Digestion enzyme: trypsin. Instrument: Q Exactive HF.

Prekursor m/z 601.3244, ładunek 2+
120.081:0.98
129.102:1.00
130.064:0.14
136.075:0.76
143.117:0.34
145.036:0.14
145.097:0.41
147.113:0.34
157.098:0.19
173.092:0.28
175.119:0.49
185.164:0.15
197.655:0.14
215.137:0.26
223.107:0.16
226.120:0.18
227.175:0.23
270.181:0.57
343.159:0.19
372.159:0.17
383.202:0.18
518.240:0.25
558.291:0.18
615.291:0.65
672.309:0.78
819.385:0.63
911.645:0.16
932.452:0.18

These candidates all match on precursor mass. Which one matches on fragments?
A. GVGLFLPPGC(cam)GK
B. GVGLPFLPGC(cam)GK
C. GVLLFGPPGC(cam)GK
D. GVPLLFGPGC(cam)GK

C, which is GVLLFGPPGC(cam)GK. Matches among the b and y ions: 4 for A, 3 for B, 8 for C and 3 for D.

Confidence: 99%
Fragment matches: 120.081 imm(F); 129.102 a2; 147.113 y1; 157.098 b2; 227.175 internal-LL; 270.181 b3; 518.240 y5; 615.291 y6; 672.309 y7; 819.385 y8; 932.452 y9